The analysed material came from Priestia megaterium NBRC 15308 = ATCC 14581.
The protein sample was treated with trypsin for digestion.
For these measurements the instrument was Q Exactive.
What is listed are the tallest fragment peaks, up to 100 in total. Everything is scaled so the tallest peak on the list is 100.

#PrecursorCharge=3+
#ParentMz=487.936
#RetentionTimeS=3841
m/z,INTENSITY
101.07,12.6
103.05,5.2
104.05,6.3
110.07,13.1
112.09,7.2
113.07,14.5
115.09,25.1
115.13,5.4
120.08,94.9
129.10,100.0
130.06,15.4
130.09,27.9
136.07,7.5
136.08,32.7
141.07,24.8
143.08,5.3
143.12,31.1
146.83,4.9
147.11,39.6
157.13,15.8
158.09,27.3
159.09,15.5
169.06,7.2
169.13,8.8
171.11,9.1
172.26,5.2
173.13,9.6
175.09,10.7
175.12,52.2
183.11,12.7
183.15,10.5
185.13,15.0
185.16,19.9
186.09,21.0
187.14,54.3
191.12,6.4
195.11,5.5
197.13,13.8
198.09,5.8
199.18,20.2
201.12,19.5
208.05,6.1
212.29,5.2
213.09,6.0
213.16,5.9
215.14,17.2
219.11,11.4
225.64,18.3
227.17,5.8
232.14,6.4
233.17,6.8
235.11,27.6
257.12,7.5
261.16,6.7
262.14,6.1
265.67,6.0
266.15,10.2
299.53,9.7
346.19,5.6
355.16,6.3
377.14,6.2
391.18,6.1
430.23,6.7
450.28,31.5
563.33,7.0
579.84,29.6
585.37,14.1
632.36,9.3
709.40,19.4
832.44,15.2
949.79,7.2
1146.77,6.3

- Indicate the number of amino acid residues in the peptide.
  13 residues in total.

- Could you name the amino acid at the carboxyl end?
  K = lysine.

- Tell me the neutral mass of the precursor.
  1460.786 Da, obtained as 3 × (m/z − 1.00728).

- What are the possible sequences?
  NAALIFAELKEDK
Probability: 99%
Other possibilities: none close

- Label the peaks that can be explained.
  imm. F (120.08); y1-18 (129.10); y1-17 (130.09); y1 (147.11); a2 (158.09); b2-17 (169.06); b2 (186.09); b3 (257.12); y2 (262.14); y3 (391.18); y5 (632.36); y7 (832.44)

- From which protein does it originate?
  MgtE intracellular N domain protein (BG04_1105, A0A0B6ALR3), residues 155 to 167.